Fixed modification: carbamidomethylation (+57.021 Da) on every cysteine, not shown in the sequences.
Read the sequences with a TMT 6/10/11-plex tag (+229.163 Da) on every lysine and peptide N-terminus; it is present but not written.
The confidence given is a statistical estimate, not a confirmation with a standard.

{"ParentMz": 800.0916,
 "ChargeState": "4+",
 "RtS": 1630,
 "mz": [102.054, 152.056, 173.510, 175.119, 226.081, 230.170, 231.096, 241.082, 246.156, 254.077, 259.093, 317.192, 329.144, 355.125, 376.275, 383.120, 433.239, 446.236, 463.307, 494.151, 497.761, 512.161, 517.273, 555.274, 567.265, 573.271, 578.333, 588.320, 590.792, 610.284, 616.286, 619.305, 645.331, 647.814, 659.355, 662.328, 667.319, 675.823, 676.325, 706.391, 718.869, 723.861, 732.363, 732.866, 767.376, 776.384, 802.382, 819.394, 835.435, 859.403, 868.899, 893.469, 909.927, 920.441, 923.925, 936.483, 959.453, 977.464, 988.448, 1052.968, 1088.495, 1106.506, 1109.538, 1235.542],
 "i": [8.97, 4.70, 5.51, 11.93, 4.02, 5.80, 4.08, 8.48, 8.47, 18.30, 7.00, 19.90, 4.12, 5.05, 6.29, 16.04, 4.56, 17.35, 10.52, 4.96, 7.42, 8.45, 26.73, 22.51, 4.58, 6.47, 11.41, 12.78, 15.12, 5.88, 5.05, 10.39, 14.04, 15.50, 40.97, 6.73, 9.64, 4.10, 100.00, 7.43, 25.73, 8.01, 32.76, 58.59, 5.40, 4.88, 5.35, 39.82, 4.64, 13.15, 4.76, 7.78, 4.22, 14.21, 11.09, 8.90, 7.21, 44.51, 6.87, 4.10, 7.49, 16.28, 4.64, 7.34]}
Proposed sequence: SEAAAPHTDAGGGLSS[Phospho]DEEEGTSSQAEAAR (low, 55%) or SEAAAPHTDAGGGLS[Phospho]SDEEEGTSSQAEAAR (very low, 35%)
Same sequence; the site is what is uncertain.
Protein's organism: Homo sapiens; Observed mass: 3196.337 Da
Peak annotations (best match):
175.119 y(1)+
246.156 y(2)+
317.192 y(3)+
446.236 y(4)+
645.331 y(6)+
732.363 y(7)+
819.394 y(8)+
920.441 y(9)+
977.464 y(10)+
1106.506 y(11)+
1235.542 y(12)+
588.320 b(4)+
659.355 b(5)+
893.469 b(7)+
497.761 b(8)++
1109.538 b(9)+
555.274 b(9)++
590.792 b(10)++
619.305 b(11)++
647.814 b(12)++
676.325 b(13)++
732.866 b(14)++
776.384 b(15)++
959.453 y(10)-H2O+
1088.495 y(11)-H2O+
667.319 b(13)-H2O++
723.861 b(14)-H2O++
767.376 b(15)-H2O++
231.096 int EE-CO
241.082 int EE-H2O
259.093 int EE
329.144 int QAE
102.054 Imm-E
230.170 whole tag

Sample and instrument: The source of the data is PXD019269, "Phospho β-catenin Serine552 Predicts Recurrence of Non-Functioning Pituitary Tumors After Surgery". Species: Homo sapiens. Experimental condition: material: pituitary tumour tissue; clinical group: non-functioning pituitary tumour; extract: TiO2 phosphopeptide enrichment; tmt channels: non-invasive/non-recurrent (126), invasive (127, 129), recurrent (130); fraction: bRPLC fraction 9. Digested with trypsin. Acquisition: HCD on LTQ Orbitrap.